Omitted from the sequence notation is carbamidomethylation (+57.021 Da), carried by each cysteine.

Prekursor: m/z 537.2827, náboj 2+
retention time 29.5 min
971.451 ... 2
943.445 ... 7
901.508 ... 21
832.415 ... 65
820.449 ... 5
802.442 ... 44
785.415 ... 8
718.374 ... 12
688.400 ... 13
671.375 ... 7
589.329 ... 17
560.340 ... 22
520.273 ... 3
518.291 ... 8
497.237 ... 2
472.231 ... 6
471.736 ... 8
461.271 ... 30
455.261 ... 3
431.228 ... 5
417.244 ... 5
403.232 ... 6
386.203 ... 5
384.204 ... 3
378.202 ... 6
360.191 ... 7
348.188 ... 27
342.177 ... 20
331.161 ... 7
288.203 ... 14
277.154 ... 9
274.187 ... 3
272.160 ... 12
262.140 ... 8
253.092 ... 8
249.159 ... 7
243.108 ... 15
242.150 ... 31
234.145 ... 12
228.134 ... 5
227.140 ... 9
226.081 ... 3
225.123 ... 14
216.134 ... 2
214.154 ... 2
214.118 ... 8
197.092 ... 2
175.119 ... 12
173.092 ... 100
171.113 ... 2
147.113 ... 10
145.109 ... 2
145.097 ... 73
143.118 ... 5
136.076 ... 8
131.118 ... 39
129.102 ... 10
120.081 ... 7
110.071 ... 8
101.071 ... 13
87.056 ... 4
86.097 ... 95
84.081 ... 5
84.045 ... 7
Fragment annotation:
mz,ion
175.119,y1
288.203,y2
417.244,y3
518.291,y4
589.329,y5
718.374,y6
832.415,y7
242.150,b2
943.445,y8-NH3
471.736,y8-H2O 2+
472.231,y8-NH3 2+
225.123,b2-NH3
214.154,a2
84.045,Imm-E-H2O
86.097,Imm-L/I
87.056,Imm-N
101.071,Imm-Q
Likeliest peptide: LQNEATELR (near certain)
Chemical formula: C44H76N14O17 | Calculated mass: 1072.5513 Da | Error: -0.4 ppm | Explained intensity: 34% | From protein: Coiled-coil protein (GL50803_0015591, A0A644F565) | Organism: Giardia intestinalis
Probable co-eluting peptide: TAVNQVINSK (2+), giving y1 147.113, b2 173.092, y2 234.145, b3 272.160, y3 348.188, b4 386.203, y4 461.271, y5 560.340, y6 688.400, y7 802.442, y8 901.508

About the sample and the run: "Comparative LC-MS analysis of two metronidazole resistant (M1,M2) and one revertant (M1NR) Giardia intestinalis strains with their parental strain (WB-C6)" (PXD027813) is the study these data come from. Organism(s): Giardia lamblia ATCC 50803. Peptides were generated by digestion with trypsin. The mass spectrometer used was Q Exactive Plus, with HCD as the fragmentation method.